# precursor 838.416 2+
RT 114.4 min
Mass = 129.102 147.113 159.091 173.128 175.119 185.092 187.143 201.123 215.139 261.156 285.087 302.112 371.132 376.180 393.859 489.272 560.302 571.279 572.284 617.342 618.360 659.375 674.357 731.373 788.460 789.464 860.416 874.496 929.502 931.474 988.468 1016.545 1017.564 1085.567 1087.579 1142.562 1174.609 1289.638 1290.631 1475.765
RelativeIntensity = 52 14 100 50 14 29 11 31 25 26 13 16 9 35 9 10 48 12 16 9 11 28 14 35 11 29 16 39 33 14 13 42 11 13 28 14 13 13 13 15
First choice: SLWDSASGGGVVAIDNK
Reliability: firm
Lower-ranked matches: n/a
PTMs: none | Calculated monoisotopic mass: 1674.8213 Da | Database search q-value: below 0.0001
Assignments: 129.102: y(1)-H2O; 147.113: y(1); 159.091: imm(W); 173.128: a(2); 201.123: b(2); 261.156: y(2); 302.112: internal WD; 376.180: y(3); 489.272: y(4); 560.302: y(5); 659.375: y(6); 929.502: y(10); 1016.545: y(11); 1087.579: y(12); 1174.609: y(13); 1289.638: y(14); 1290.631: y(14) M+1

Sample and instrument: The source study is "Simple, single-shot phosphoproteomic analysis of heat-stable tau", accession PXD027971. The study's record names Macaca mulatta and Rattus norvegicus. Sample conditions: material: dorsolateral prefrontal cortex; time: 19.5 years of age; age group: aged, low tau phosphorylation; extract: heat-stable fraction, total lysate (unenriched). The sample was digested using trypsin. Acquisition was done on Q Exactive.